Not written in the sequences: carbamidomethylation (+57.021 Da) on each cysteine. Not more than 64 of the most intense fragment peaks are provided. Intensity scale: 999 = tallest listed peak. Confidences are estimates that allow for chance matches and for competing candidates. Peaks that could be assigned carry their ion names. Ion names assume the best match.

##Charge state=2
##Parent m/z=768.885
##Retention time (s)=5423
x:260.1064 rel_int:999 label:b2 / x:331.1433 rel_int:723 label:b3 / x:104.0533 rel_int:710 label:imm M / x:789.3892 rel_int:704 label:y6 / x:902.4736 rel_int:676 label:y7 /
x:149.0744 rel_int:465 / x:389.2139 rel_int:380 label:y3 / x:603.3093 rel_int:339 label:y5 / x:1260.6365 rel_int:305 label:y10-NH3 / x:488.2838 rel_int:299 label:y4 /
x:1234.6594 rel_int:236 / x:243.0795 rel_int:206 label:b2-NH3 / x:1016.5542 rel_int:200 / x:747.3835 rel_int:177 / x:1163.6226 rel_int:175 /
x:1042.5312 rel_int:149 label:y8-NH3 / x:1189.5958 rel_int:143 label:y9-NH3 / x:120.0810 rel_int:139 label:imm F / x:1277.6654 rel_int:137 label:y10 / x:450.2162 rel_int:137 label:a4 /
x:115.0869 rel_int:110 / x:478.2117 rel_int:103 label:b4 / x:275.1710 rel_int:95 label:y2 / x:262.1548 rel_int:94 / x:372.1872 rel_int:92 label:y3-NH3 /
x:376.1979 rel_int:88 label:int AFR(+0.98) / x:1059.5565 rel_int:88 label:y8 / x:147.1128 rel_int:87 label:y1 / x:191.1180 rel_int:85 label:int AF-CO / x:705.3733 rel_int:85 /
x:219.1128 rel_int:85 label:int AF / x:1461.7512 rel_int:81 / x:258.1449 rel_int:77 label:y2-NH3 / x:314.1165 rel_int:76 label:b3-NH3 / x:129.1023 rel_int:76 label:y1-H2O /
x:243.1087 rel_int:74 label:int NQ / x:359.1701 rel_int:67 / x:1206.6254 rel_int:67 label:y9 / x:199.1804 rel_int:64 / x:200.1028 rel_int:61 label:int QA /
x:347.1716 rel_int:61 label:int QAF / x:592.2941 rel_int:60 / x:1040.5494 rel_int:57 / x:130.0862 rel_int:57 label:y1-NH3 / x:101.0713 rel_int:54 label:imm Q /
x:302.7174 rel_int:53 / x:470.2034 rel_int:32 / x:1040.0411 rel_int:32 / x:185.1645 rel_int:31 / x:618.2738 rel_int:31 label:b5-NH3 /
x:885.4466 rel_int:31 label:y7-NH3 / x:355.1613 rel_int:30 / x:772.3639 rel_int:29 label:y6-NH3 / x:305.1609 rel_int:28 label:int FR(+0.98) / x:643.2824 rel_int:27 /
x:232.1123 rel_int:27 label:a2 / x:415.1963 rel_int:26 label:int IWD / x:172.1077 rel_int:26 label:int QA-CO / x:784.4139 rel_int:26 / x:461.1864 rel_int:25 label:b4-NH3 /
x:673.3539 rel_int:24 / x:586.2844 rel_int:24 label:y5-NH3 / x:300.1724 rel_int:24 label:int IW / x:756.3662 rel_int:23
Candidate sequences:
1) MQAFR(+0.98)IWDVNQK: 99%
Molecular formula: C69H105N19O19S
Theoretical neutral mass: 1535.7555 Da
Protein match: Interleukin-1 receptor antagonist protein (IL1RN, P18510)
Organism: Homo sapiens

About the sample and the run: In terms of species, the sample is from Homo sapiens. Recorded for this sample: material: saliva; clinical group: healthy; fraction: 2. Digestion protease: trypsin. The peptide ions were fragmented by HCD.